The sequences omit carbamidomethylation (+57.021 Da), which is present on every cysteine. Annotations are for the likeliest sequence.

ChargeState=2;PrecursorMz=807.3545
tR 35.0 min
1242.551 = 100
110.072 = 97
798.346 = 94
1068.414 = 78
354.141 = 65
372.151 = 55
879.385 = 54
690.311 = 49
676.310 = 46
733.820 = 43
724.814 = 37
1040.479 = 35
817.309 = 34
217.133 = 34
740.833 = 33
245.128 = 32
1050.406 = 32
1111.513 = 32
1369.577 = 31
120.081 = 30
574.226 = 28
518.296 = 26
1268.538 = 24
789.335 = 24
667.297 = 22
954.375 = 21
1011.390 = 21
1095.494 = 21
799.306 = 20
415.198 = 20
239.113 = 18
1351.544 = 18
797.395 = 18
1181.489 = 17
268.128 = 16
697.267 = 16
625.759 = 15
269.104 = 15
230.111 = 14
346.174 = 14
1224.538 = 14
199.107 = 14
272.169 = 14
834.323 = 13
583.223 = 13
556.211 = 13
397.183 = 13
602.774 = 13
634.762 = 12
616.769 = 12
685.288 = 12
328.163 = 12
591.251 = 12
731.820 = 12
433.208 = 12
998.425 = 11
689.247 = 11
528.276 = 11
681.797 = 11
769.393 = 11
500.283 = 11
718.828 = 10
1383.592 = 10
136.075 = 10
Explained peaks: [(372.151, "y3 +HTD"), (574.226, "y5 +AM"), (689.247, "y6 +D"), (817.309, "y8 +GA"), (954.375, "y9 +H"), (1011.390, "y10 +G"), (1068.414, "y11 +G"), (1181.489, "y12 +L"), (591.251, "y12(2+)"), (1268.538, "y13 +S"), (634.762, "y13(2+)"), (1369.577, "y14 +T"), (685.288, "y14(2+)"), (733.820, "y15(2+) +P"), (245.128, "b2 +FP"), (346.174, "b3 +T"), (433.208, "b4 +S"), (797.395, "b8"), (1040.479, "b11 +GAD"), (1111.513, "b12 +A"), (1242.551, "b13 +M"), (690.311, "b14(2+) +H"), (740.833, "b15(2+) +T"), (354.141, "y3-18"), (556.211, "y5-18"), (799.306, "y8-18"), (1050.406, "y11-18"), (625.759, "y13-18(2+)"), (724.814, "y15-18(2+)"), (328.163, "b3-18"), (415.198, "b4-18"), (528.276, "b5-18"), (1224.538, "b13-18"), (731.820, "b15-18(2+)"), (217.133, "a2"), (769.393, "a8"), (798.346, "precursor-18(2+)"), (199.107, "internal-PT"), (239.113, "internal-HT"), (269.104, "internal-MH"), (110.072, "immonium H"), (120.081, "immonium F")]
Peptide call: FPTSLGGHGADAMHTD
How sure: high, 99%
Also possible: none in contention
PTMs: none; Calculated monoisotopic mass: 1612.6940 Da; Cleavages seen: 14 of 15; Protein match: Mitochondrial enolase superfamily member 1 (ENOSF1, Q7L5Y1); Location: 16-31

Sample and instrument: Sample species: Homo sapiens. How were the ions fragmented? By HCD.